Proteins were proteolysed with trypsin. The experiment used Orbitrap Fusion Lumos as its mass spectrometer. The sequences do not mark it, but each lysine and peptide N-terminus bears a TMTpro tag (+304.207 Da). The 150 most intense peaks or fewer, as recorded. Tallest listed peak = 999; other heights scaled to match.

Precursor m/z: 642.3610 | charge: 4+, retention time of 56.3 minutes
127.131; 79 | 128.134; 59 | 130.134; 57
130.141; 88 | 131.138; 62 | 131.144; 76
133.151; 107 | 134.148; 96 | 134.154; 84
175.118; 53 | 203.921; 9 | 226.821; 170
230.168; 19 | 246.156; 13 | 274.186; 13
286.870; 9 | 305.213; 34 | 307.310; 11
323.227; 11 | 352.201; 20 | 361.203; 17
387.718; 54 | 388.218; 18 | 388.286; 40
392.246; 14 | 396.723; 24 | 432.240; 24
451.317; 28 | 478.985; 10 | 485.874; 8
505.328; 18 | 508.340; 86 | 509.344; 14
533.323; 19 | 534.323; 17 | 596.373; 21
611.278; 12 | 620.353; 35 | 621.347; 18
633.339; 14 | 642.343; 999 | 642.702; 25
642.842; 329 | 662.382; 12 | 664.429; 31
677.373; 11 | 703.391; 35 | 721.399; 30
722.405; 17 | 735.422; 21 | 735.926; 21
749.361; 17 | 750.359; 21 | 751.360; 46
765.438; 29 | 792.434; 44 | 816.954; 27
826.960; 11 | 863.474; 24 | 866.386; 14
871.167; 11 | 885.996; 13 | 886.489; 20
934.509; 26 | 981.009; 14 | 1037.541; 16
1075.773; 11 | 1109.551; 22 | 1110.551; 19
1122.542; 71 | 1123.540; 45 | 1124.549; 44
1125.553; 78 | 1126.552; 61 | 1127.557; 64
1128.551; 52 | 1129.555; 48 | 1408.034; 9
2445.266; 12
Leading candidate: SIDTAAAYKN(+0.98)EEGVGK (fairly confident)
Modified residues: deamidation on N10
Elemental formula: C94[13C]21H187N21[15N]6O37
Bonds covered: 12 of 15
Observed mass: 2565.415 Da
Order taken from the database: N10-E12, G13-V14
Interpreted peaks: {"127.131": "reporter", "128.134": "reporter", "130.134": "reporter", "130.141": "reporter", "131.138": "reporter", "131.144": "reporter", "133.151": "reporter", "134.148": "reporter", "134.154": "reporter", "246.156": "y2-NH3²⁺", "305.213": "tag ion", "392.246": "b1", "451.317": "y1", "505.328": "b2", "508.340": "y2", "509.344": "y2 isotope", "620.353": "b3", "664.429": "y4", "677.373": "int KN(+0.98)E", "703.391": "b4-H2O", "721.399": "b4", "722.405": "b4 isotope", "735.422": "y8²⁺", "735.926": "y8²⁺ isotope", "765.438": "b9²⁺", "792.434": "b5", "816.954": "y9²⁺", "863.474": "b6", "934.509": "b7", "1037.541": "y7"}